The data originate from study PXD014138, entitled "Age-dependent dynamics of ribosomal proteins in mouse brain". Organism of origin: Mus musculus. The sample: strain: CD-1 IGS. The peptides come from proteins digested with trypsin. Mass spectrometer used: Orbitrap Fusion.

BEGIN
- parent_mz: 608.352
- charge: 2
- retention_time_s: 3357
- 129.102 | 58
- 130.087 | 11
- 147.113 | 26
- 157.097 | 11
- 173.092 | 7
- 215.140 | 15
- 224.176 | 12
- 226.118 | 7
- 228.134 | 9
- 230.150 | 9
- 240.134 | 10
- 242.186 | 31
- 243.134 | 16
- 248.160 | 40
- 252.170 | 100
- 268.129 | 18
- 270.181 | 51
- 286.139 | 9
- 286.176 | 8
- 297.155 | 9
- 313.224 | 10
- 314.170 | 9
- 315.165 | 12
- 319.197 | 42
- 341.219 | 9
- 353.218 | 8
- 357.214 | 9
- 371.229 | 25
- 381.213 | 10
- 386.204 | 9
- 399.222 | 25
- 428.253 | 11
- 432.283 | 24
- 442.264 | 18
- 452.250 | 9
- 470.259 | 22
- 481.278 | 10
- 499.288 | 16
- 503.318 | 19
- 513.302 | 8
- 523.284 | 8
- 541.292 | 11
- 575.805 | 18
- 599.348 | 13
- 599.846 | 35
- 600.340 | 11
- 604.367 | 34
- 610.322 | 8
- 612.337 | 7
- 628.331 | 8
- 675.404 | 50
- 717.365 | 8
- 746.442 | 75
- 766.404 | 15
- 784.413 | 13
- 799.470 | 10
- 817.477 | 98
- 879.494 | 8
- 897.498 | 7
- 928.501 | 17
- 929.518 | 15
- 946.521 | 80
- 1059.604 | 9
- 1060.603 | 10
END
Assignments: y1 +K = 147.113, y5 = 503.318, y7 +KD = 746.442, y8 +A = 817.477, b3 +TPS = 286.139, b4 +L = 399.222, b5 +A = 470.259, y1-H2O = 129.102, y1-NH3 = 130.087, y2-H2O = 242.186, y6-H2O = 600.340, y8-H2O = 799.470, b3-H2O = 268.129, b4-H2O = 381.213, b5-H2O = 452.250, a4 = 371.229, a5 = 442.264, prec-H2O^2 = 599.348, internal-GVL = 270.181, internal-LAK = 313.224, internal-AKD = 315.165, internal-SGVL = 357.214, internal-LAKD = 428.253, internal-PSLAKD = 612.337
Peptide call: TPSLAKDSGVLK
How sure: 90%
Formula: C53H94N14O18; Theoretical neutral mass: 1214.6871 Da; Matched intensity: 44%; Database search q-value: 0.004; Protein match: SPEM family member 3 (Spem3, A0A1B0GT45); Residues whose order the peaks leave open: T1-S3, K6-D7, S8-L11